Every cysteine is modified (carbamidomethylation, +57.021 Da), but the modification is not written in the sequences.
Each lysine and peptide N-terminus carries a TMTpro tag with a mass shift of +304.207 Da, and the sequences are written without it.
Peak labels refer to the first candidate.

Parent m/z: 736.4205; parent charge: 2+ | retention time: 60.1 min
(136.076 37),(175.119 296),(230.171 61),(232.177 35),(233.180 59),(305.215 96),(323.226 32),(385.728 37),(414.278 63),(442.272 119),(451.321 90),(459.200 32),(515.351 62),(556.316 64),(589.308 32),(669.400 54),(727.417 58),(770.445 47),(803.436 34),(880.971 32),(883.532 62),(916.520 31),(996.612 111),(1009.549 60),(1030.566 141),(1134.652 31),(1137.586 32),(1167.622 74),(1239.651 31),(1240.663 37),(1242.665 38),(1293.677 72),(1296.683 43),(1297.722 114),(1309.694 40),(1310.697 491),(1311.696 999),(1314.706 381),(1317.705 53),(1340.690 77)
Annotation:
m/z 175.119: y1
m/z 589.308: y4
m/z 803.436: y6
m/z 916.520: y7
m/z 1030.566: y8
m/z 442.272: b1
m/z 556.316: b2
m/z 669.400: b3
m/z 770.445: b4
m/z 385.728: b4^2
m/z 883.532: b5
m/z 996.612: b6
m/z 1297.722: b8
m/z 459.200: y3-NH3
m/z 414.278: a1
m/z 727.417: parent-H2O^2
m/z 305.215: intact tag
Candidate peptides:
1. HNITLLWDR (confident)
Elemental formula: C61[13C]7H107N17[15N]2O17
Theoretical neutral mass: 1470.8268 Da
Explained intensity: 33%
Bond coverage: 7 of 8
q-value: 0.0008
Measured neutral mass: 1470.826 Da

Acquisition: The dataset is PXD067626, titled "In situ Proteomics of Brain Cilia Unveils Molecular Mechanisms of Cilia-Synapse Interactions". Species of origin: Mus musculus. The sample: extract: streptavidin-enriched biotinylated proteins; fraction: fraction 9. Digestion enzyme: trypsin. Frag. method: HCD.